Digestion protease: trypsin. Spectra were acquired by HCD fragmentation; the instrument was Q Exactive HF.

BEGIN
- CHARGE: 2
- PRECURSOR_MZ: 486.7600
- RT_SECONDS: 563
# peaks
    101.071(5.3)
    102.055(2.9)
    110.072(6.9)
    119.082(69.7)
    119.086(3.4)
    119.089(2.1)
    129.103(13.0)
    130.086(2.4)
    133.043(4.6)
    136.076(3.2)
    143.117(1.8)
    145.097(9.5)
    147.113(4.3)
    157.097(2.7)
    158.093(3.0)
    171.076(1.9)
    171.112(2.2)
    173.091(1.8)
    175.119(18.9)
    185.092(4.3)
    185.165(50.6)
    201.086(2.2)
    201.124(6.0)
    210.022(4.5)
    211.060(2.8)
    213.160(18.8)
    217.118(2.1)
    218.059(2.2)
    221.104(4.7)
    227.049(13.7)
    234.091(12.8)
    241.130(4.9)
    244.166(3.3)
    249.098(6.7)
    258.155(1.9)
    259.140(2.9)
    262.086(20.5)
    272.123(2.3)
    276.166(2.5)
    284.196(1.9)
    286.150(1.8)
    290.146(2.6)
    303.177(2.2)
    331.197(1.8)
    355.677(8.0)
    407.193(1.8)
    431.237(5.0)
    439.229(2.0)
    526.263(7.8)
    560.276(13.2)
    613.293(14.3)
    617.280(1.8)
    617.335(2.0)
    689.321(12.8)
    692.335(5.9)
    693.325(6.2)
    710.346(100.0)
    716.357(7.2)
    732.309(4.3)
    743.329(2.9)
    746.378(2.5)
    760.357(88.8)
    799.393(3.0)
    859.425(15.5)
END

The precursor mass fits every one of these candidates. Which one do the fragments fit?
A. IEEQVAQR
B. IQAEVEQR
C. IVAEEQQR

Selected: C, IVAEEQQR. The b and y ion matches total 3 for A, 3 for B and 9 for C.

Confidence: 99%
Fragment annotation: y6 = 760.357 | a2 = 185.165 | y1 = 175.119 | b2 = 213.160 | y7 = 859.425 | y4 = 560.276 | y5 = 689.321 | immonium Q = 101.071 | y3 = 431.237 | y1-17 = 158.093 | y6-17 = 743.329 | immonium E = 102.055 | y2 = 303.177 | b3 = 284.196 | y2-17 = 286.150